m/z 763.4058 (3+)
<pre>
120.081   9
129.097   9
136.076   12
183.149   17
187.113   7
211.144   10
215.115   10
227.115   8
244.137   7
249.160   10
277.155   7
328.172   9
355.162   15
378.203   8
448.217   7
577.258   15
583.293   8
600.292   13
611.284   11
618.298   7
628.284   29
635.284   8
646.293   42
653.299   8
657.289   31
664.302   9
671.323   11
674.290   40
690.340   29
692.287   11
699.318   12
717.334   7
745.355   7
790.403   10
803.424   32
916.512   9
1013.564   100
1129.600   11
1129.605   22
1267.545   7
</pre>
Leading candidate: IYTISETPEQLPILIEDASR
Confidence in the match: fairly high, 90%
Other contenders: none
Mods: none; Formula: C102H166N24O35; Explained intensity: 40%; Backbone bonds with an ion: 8 of 19; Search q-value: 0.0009
Annotation: 136.076 imm Y, 249.160 a2, 277.155 b2, 355.162 PEQ internal, 378.203 b3, 448.217 y4, 577.258 y5, 690.340 y6, 790.403 b7-H2O, 803.424 y7, 916.512 y8, 1013.564 y9

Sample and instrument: Cleaved with trypsin.